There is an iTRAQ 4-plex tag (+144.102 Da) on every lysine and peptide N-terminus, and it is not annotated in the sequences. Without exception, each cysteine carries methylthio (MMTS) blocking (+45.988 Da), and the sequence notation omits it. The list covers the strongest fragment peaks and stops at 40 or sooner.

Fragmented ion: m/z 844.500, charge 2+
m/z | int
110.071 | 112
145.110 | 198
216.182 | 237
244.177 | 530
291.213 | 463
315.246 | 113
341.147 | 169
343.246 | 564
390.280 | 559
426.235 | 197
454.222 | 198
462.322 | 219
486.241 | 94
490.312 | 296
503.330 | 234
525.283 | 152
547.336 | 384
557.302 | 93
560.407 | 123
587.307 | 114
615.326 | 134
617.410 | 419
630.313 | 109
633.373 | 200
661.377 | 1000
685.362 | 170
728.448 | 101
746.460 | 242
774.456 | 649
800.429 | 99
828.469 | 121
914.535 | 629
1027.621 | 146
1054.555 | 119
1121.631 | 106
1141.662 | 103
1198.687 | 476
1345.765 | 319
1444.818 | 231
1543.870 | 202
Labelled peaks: 661.377 (b5), 774.456 (b6), 914.535 (y8), 343.246 (b2), 390.280 (y2), 244.177 (b1), 1198.687 (y11), 291.213 (y1), 617.410 (y5), 547.336 (b4), 1345.765 (y12), 490.312 (b3), 746.460 (y6), 216.182 (a1), 1444.818 (y13), 462.322 (a3), 145.110 (cleaved tag), 341.147 (PEGG internal), 1027.621 (y9), 828.469 (b7-NH3), 1054.555 (b9-NH3), 315.246 (a2), 1141.662 (y10), 728.448 (y6-H2O)
Proposed peptide: VVFGNLAPEGGIVK
Posterior probability: 98%
Molecular formula: C73[13C]6H130N18[15N]2O20 | Theoretical neutral mass: 1686.9912 Da | Matched intensity: 78% | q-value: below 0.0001 | Taxon: Acidithiobacillus ferrooxidans

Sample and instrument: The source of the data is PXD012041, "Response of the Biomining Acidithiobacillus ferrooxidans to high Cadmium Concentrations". The sample under study is from Acidithiobacillus ferrooxidans ATCC 53993. The sample: strain: ATCC 53993; material: cells; itraq mix: control (114), adapted to 100 mM CdSO4 (115), 60 min shock in 75 mM CdSO4 (116). The protease used was trypsin. Mass spectrometer: TripleTOF 5600.